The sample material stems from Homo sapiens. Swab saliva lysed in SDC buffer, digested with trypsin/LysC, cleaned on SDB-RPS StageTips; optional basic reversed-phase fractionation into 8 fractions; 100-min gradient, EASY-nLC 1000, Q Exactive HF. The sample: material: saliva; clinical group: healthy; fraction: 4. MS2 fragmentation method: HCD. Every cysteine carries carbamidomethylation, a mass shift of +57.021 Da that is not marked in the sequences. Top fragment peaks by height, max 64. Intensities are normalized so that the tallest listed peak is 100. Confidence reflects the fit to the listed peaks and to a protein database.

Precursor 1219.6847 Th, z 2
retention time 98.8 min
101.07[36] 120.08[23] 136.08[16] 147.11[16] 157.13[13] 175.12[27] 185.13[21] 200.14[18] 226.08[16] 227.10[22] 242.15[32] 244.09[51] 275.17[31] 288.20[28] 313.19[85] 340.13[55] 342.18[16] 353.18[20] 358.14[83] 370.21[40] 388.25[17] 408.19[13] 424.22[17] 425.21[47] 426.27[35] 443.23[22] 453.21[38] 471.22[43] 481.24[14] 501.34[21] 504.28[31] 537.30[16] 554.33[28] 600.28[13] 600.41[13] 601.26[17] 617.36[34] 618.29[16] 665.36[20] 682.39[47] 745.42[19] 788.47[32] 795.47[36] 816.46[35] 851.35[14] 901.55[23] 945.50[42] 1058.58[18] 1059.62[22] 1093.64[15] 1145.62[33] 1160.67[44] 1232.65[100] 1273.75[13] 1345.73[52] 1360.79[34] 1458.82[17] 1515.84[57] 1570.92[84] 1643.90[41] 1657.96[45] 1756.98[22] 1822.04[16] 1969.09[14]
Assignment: ALQLQQIQGLISSIEAQLSELR 99%
Molecular formula: C106H184N30O35
Monoisotopic mass: 2437.3540 Da
Error: +0.3 ppm
Share of listed intensity explained: 50%
Protein's organism: Homo sapiens
Order not fixed by the main ion series: A1-L2, S19-E20
Peaks accounted for: imm. Q 101.07, a2 157.13, y1 175.12, b2 185.13, internal LQ 242.15, y2 288.20, b3 313.19, internal QLQ 370.21, b4 426.27, y4 504.28, b5-NH3 537.30, b5 554.33, y5 617.36, b6-NH3 665.36, b6 682.39, y6 745.42, b7 795.47, y7 816.46, y8 945.50, y9 1058.58, b10 1093.64, y10 1145.62, y11 1232.65, y12 1345.73, y13 1458.82, y14 1515.84, y15 1643.90, y16 1756.98
Likely interfering peptide: ENNIFYSPISITSALGMVLLGAK (2+), giving y1 147.11, b2 244.09, y3 275.17, b3 358.14, y4 388.25, b4 471.22, y5 501.34, y6 600.41, b5 618.29, y8 788.47, y9 901.55, y11 1059.62, y12 1160.67, y13 1273.75, y14 1360.79, y16 1570.92, y17 1657.96